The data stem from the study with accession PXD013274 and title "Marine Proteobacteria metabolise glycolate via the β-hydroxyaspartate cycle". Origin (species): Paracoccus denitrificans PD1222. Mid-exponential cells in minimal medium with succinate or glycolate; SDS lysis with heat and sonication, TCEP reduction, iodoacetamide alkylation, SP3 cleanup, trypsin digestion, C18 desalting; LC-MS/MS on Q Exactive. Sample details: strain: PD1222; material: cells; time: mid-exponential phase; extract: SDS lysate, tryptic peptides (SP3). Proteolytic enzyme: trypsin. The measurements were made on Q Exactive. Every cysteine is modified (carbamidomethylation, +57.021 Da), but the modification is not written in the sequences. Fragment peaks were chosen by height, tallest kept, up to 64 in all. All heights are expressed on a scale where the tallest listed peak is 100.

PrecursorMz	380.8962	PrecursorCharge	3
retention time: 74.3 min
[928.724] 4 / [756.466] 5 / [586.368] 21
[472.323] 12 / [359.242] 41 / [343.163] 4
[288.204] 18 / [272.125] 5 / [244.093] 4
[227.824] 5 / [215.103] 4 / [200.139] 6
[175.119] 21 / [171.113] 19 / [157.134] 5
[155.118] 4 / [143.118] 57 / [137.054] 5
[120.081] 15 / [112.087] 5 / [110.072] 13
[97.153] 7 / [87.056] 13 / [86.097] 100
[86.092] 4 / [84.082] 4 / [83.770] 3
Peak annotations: 175.119 = y1; 288.204 = y2; 359.242 = y3; 472.323 = y4; 586.368 = y5; 756.466 = y7; 171.113 = b2; 143.118 = a2; 215.103 = internal VD; 272.125 = internal VDG; 86.097 = imm L/I; 87.056 = imm N; 112.087 = imm R-NH3
Rank 1: AVVDGINIAIR (near certain, 99%)
Modified residues: none
Formula: C50H89N15O15
Backbone bonds with an ion: 7 of 10
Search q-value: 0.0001
Protein match: Large ribosomal subunit protein uL24 (rplX, A1B038)
Position in protein: 35-45
Species: Paracoccus denitrificans